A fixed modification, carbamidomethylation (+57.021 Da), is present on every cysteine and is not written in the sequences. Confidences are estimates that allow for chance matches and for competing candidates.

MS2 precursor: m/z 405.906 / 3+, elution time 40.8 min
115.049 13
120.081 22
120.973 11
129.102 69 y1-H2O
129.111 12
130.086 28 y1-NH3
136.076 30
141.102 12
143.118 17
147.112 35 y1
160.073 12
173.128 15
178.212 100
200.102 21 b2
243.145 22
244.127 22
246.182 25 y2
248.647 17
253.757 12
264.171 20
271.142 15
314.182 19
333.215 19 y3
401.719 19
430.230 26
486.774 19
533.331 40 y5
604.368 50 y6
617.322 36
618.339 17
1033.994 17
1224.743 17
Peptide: AQK[GG]AVASLSVK [very strong, 99%]
Formula: C52H94N16O17
Monoisotopic mass: 1214.6983 Da
Share of listed intensity explained: 35%
Protein match: Nucleoprotein TPR (TPR, P12270)
Position in protein: 447-457
Neutral mass: 1214.696 Da
Order not shown by the fragments: A1-Q2, K3-V5, S7-L8

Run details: Sampled organism(s): Homo sapiens. Experimental condition: strain: HEK293T; material: cells; genotype: mysterin RING finger and RZ finger mutant (H4014N/H4509A) overexpression; extract: K-ε-GG ubiquitin remnant peptide enrichment. Digestion was done with trypsin. Which instrument and fragmentation? Orbitrap Fusion Lumos and HCD.